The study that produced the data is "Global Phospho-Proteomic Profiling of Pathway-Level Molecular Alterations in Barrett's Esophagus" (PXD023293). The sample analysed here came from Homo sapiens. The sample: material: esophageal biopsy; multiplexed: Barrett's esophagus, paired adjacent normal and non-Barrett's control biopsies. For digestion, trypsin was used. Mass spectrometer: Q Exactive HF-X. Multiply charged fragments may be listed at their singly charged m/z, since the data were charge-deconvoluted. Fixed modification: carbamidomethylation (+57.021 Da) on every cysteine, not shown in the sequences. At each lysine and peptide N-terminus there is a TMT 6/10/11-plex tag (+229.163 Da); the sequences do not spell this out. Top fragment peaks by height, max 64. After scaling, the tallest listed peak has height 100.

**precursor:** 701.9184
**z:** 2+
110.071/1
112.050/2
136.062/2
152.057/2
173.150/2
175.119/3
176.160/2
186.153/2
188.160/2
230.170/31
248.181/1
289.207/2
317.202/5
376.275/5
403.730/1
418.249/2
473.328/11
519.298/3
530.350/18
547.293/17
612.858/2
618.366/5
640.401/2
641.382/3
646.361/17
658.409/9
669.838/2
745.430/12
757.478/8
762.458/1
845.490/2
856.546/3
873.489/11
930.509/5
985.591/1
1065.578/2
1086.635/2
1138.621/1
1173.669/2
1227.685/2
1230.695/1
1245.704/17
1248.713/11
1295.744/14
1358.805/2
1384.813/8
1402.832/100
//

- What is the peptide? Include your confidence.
  STEVVQGPK
Confidence: 0.99

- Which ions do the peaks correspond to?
  intact tag = 230.170; a1 = 289.207; b1 = 317.202; y1 = 376.275; b2 = 418.249; y2 = 473.328; a3 = 519.298; y3 = 530.350; b3 = 547.293; a4 = 618.366; y4-H2O = 640.401; y4-NH3 = 641.382; b4 = 646.361; y4 = 658.409; b5 = 745.430; y5 = 757.478; a6 = 845.490; y6 = 856.546; b6 = 873.489; b7 = 930.509; y7 = 985.591; y8 = 1086.635; p = 1402.832